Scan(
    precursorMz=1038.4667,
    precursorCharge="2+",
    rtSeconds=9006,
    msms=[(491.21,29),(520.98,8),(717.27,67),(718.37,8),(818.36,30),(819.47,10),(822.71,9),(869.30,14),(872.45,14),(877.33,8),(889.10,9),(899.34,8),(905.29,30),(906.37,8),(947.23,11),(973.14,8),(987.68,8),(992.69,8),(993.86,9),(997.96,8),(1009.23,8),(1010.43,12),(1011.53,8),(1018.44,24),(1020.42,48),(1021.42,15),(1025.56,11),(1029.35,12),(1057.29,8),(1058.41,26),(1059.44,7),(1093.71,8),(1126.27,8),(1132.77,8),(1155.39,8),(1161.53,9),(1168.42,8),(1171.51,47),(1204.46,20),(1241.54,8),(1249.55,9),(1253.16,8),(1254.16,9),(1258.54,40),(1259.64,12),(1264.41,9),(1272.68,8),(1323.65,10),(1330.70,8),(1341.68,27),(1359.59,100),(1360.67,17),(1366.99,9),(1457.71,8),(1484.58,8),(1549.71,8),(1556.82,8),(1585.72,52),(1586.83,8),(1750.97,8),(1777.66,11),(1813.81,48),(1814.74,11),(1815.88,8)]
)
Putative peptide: [TMT6plex]-NDYSYWLSTPEPMPM[Oxidation]
Certainty: 0.80
Competing matches: [TMT6plex]-NDYSYWLSTPEPMP[Oxidation]M (0.15)
Measured neutral mass: 2074.919 Da
Interpreted peaks, taking the likeliest candidate:
491.21 y4+
717.27 y6+
718.37 y6+ isotope
818.36 y7+
819.47 y7+ isotope
872.45 b5+
905.29 y8+
906.37 y8+ isotope
1018.44 y9+
1029.35 precursor-H2O++
1058.41 b6+
1059.44 b6+ isotope
1171.51 b7+
1204.46 y10+
1241.54 b8-NH3+
1258.54 b8+
1259.64 b8+ isotope
1341.68 b9-H2O+
1359.59 b9+
1360.67 b9+ isotope
1585.72 b11+
1586.83 b11+ isotope
1813.81 b13+
1814.74 b13+ isotope

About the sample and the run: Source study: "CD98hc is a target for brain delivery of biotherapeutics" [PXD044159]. Derived from Homo sapiens. Proteolytic enzyme: trypsin. Data were collected with CID fragmentation on Orbitrap Fusion. Fragments were measured at unit resolution, so match them within 0.5 m/z.